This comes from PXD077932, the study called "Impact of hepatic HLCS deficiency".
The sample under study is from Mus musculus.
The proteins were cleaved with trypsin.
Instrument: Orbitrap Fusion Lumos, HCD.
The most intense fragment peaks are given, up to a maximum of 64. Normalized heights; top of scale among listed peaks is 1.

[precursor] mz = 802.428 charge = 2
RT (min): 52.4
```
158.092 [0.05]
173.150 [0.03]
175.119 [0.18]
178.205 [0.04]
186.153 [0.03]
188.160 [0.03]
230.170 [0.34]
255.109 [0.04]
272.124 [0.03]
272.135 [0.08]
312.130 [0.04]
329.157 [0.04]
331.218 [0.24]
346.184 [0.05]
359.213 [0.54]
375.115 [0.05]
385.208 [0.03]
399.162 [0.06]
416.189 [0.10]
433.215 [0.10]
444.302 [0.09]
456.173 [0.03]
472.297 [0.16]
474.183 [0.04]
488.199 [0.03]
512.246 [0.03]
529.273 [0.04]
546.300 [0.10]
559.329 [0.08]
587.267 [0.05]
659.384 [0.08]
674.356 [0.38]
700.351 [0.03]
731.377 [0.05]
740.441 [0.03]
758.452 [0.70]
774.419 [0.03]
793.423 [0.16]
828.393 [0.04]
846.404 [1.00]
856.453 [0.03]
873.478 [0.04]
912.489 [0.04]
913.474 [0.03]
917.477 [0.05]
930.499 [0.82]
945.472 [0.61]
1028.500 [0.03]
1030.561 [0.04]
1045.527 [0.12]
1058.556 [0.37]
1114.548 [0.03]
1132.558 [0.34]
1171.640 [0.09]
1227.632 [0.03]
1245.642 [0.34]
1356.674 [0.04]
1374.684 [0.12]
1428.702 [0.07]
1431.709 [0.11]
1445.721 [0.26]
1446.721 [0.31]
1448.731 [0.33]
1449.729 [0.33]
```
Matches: {"(tmt)-EISDGDVIISGNR": 0.99}
Mods: a TMT 6/10/11-plex tag on the N-terminus; Formula: C64[13C]4H115N18[15N]O25; Calculated monoisotopic mass: 1602.8416 Da; Cleavages seen: 11 of 12; From protein: Epidermal growth factor receptor (Egfr, Q01279); Location: 455-467; Species: Mus musculus; Observed mass: 1602.841 Da
Peaks accounted for:
```
158.092 [0.05] (y1-NH3)
173.150 [0.03] (?)
175.119 [0.18] (y1)
178.205 [0.04] (?)
186.153 [0.03] (?)
188.160 [0.03] (?)
230.170 [0.34] (intact tag)
255.109 [0.04] (?)
272.124 [0.03] (int GDV)
272.135 [0.08] (y2-NH3)
312.130 [0.04] (?)
329.157 [0.04] (y3-NH3)
331.218 [0.24] (a1)
346.184 [0.05] (y3)
359.213 [0.54] (b1)
375.115 [0.05] (int SDGD)
385.208 [0.03] (int GDVI)
399.162 [0.06] (?)
416.189 [0.10] (y4-NH3)
433.215 [0.10] (y4)
444.302 [0.09] (a2)
456.173 [0.03] (?)
472.297 [0.16] (b2)
474.183 [0.04] (?)
488.199 [0.03] (?)
512.246 [0.03] (?)
529.273 [0.04] (y5-NH3)
546.300 [0.10] (y5)
559.329 [0.08] (b3)
587.267 [0.05] (?)
659.384 [0.08] (y6)
674.356 [0.38] (b4)
700.351 [0.03] (?)
731.377 [0.05] (b5)
740.441 [0.03] (y7-H2O)
758.452 [0.70] (y7)
774.419 [0.03] (?)
793.423 [0.16] (precursor-H2O^2+)
828.393 [0.04] (b6-H2O)
846.404 [1.00] (b6)
856.453 [0.03] (y8-NH3)
873.478 [0.04] (y8)
912.489 [0.04] (y9-H2O)
913.474 [0.03] (y9-NH3)
917.477 [0.05] (a7)
930.499 [0.82] (y9)
945.472 [0.61] (b7)
1028.500 [0.03] (y10-NH3)
1030.561 [0.04] (a8)
1045.527 [0.12] (y10)
1058.556 [0.37] (b8)
1114.548 [0.03] (y11-H2O)
1132.558 [0.34] (y11)
1171.640 [0.09] (b9)
1227.632 [0.03] (y12-H2O)
1245.642 [0.34] (y12)
1356.674 [0.04] (?)
1374.684 [0.12] (?)
1428.702 [0.07] (?)
1431.709 [0.11] (?)
1445.721 [0.26] (?)
1446.721 [0.31] (?)
1448.731 [0.33] (?)
1449.729 [0.33] (?)
```